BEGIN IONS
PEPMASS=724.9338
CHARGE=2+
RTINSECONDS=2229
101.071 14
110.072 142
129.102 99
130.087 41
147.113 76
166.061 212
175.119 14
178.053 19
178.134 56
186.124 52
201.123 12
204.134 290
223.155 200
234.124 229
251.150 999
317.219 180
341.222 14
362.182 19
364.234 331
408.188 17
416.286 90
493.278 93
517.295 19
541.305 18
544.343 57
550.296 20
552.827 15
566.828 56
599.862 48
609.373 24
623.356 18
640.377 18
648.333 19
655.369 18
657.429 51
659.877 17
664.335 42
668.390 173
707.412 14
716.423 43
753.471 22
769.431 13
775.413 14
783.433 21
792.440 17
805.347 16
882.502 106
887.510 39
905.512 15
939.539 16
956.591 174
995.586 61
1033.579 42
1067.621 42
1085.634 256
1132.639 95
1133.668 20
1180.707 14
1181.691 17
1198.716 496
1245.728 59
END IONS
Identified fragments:
147.113  y1
204.134  y2
317.219  y3
416.286  y4
544.343  y5
657.429  y6
956.591  y9
1085.634  y10
1198.716  y11
599.862  y11++
668.390  y12++
251.150  b2
364.234  b3
493.278  b4
550.296  b5
664.335  b6
792.440  b7
905.512  b8
1033.579  b9
517.295  b9++
1132.639  b10
566.828  b10++
1245.728  b11
129.102  y1-H2O
130.087  y1-NH3
186.124  y2-H2O
1067.621  y10-H2O
1180.707  y11-H2O
1181.691  y11-NH3
659.877  y12-NH3++
775.413  b7-NH3
887.510  b8-H2O
223.155  a2
716.423  precursor-NH3++
101.071  Imm-Q
110.072  Imm-H
Best match: LHLEGNKLQVLGK
Conf.: 99%
Chemical formula: C65H113N19O18; Monoisotopic mass: 1447.8511 Da; Precursor mass error: +1.3 ppm; Taxon: Homo sapiens; Residues whose order the peaks leave open: none

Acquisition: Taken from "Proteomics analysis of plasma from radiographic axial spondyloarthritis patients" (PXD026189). Species: Homo sapiens. Experimental condition: material: depleted plasma; time: baseline; treatment: none (pre-treatment); clinical group: axial spondyloarthritis, responder. Digestion enzyme: trypsin. Recorded on Q Exactive HF.